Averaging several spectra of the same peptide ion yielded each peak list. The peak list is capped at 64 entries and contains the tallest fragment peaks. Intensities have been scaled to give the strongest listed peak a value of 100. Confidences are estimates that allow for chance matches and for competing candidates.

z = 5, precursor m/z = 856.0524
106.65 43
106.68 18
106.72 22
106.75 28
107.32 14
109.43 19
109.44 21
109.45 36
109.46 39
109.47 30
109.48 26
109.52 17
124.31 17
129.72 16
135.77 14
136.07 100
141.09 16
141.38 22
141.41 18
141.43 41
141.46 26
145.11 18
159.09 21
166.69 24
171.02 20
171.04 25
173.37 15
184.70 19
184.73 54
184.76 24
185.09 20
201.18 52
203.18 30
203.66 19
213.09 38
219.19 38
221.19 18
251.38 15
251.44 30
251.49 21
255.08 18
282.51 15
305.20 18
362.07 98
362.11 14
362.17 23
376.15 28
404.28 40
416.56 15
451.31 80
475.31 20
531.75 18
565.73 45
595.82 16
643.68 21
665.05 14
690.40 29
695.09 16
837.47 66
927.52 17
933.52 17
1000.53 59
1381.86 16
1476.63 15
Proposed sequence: (+304.21)-VAASGFYVVVPDYFGGDPYNPSNQDRPIPVWIK(+304.21), tentative, 60%
Peak identities:
- 136.07: imm. Y
- 159.09: imm. W
- 305.20: cleaved tag
- 376.15: int(PDY)
- 404.28: b1
- 451.31: y1
- 690.40: b5
- 837.47: b6
- 927.52: y13++
- 1000.53: b7

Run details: The sample under study is from Arabidopsis thaliana. Dissociation method: HCD.